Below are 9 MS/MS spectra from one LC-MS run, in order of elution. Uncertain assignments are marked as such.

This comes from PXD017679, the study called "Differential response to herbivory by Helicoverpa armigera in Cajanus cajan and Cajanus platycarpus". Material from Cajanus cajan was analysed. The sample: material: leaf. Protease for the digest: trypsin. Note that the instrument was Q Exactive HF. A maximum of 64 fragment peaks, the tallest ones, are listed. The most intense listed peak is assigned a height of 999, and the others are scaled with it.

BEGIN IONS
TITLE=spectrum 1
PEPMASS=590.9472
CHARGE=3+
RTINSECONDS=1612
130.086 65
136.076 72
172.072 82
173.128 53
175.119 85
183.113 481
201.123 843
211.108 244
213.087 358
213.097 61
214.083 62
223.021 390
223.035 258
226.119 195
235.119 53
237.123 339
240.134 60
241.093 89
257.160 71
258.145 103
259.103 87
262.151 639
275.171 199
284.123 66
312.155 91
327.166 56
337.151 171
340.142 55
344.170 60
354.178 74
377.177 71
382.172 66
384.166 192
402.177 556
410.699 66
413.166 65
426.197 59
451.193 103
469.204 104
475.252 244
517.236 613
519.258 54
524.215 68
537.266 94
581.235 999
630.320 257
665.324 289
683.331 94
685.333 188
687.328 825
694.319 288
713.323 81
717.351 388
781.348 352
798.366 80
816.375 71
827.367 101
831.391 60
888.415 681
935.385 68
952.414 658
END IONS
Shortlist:
1. TYHPDVNKEPDAEQK (probable)
Theoretical neutral mass: 1769.8220 Da
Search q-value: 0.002
Residues whose order the peaks leave open: T1-H3, P4-V6, P10-D11, A12-E13, Q14-K15
Matched peaks: 130.086 y1-NH3, 136.076 immonium Y, 237.123 a2, 257.160 y2-H2O, 258.145 y2-NH3, 275.171 y2, 284.123 internal-PDA, 312.155 internal-PDV, 344.170 y6++, 384.166 b3-H2O, 402.177 b3, 413.166 internal-EPDA, 426.197 internal-PDVN, 475.252 y4, 683.331 internal-PDVNKE, 685.333 y12++, 687.328 y6, 713.323 b6, 798.366 y7-H2O, 816.375 y7, 827.367 b7

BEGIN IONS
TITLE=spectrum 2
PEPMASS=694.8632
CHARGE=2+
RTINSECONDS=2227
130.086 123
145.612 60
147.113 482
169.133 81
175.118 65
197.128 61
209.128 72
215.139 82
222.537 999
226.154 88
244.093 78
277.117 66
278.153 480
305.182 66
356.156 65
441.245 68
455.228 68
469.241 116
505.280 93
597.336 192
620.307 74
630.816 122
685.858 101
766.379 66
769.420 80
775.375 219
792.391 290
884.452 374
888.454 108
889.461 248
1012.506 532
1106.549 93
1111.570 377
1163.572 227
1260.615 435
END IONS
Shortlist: not identified

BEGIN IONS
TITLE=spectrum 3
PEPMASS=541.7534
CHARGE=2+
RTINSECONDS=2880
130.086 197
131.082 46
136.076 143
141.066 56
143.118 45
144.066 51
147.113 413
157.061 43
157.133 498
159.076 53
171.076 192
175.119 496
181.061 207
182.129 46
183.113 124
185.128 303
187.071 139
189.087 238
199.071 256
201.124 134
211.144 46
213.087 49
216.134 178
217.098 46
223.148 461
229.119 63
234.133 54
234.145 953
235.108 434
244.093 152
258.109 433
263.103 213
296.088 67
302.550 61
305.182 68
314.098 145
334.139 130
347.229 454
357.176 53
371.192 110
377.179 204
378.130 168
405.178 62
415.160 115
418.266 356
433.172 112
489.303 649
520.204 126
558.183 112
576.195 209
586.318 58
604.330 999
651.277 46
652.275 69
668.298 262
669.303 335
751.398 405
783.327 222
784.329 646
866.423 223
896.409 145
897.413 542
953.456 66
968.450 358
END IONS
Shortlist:
1. NEFEESLSK (likely)
Matched peaks: 130.086 y1-NH3, 147.113 y1, 216.134 y2-H2O, 234.145 y2, 244.093 b2, 347.229 y3, 520.204 b4, 968.450 y8

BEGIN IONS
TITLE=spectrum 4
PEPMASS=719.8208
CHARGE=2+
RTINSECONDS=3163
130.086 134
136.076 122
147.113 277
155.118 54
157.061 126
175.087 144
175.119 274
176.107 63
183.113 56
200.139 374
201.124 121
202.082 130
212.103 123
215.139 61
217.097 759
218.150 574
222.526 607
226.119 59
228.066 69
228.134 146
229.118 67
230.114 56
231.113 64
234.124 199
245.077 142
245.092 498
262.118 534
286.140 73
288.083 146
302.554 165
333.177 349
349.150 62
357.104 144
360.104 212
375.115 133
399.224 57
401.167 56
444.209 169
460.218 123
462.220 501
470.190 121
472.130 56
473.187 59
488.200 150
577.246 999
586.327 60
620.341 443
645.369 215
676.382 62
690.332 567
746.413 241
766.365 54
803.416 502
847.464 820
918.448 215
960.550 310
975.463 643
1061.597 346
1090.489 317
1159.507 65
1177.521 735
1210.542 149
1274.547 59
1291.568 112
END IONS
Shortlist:
1. NFSC[+57.0215]IAYSYDAK (likely)
Matched peaks: 130.086 y1-NH3, 136.076 immonium Y, 147.113 y1, 200.139 y2-H2O, 201.124 y2-NH3, 218.150 y2, 234.124 a2, 245.092 b2-NH3, 262.118 b2, 333.177 y3, 349.150 b3, 1090.489 y9, 1159.507 y10-H2O, 1177.521 y10

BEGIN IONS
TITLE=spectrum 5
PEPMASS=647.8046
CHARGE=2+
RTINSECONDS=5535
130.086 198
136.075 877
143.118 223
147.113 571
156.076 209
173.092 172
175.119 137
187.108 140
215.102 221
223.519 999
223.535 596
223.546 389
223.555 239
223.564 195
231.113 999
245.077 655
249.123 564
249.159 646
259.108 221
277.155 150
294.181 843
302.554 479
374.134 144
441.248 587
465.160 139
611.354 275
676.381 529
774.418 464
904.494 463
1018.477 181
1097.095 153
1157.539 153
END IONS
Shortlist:
1. EFDEYGIFFK (probable)
Theoretical neutral mass: 1293.5918 Da
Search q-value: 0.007
Residues whose order the peaks leave open: E1-F2, D3-E4, G6-I7
Matched peaks: 130.086 y1-NH3, 136.075 immonium Y, 147.113 y1, 249.123 a2, 259.108 b2-H2O, 277.155 y2-NH3, 294.181 y2, 374.134 b3-H2O, 441.248 y3, 465.160 internal-DEYG, 611.354 y5, 774.418 y6, 1018.477 y8

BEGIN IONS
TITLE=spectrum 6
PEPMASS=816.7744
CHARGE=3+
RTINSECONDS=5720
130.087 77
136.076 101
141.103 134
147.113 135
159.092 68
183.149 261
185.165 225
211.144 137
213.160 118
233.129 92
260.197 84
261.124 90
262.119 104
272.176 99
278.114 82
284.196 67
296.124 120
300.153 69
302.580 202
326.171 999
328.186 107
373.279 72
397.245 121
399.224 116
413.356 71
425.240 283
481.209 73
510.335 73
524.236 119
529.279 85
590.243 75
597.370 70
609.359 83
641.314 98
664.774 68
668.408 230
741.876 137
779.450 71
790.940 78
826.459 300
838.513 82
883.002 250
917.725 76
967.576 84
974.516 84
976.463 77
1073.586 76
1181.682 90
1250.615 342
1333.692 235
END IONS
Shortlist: not identified

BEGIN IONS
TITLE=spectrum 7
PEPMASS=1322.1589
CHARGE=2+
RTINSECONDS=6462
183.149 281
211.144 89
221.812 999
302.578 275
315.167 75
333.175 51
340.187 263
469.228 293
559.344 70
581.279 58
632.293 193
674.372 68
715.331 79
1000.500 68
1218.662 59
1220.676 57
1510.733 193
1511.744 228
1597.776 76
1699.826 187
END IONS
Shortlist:
1. TIPIEEYVTSPDGLQYYDLIEGK (probable)
Theoretical neutral mass: 2642.3003 Da
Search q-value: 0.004
Residues whose order the peaks leave open: T1-T9, P11-Q15, E21-K23
Matched peaks: 315.167 y3-H2O, 333.175 y3, 559.344 y5, 674.372 y6, 1000.500 y8, 1510.733 y13, 1511.744 y13 isotope, 1597.776 y14

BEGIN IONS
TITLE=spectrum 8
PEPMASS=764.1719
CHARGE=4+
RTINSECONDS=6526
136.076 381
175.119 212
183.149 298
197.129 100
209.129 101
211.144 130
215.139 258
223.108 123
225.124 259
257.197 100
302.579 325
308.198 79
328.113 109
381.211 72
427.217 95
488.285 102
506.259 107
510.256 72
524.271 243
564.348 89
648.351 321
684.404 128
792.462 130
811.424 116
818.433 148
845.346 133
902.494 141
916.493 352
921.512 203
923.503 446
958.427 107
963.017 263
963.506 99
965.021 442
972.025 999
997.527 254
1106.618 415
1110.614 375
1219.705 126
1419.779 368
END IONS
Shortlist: unknown

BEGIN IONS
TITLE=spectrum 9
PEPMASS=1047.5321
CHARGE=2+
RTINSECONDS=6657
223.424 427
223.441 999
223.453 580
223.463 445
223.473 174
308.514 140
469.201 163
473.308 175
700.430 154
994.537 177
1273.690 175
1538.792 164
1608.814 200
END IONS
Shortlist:
1. GASGNVATEDVVYMLNGLGVK (possible)
Matched peaks: 469.201 b6-NH3, 473.308 y5, 700.430 y7, 994.537 y9, 1608.814 y15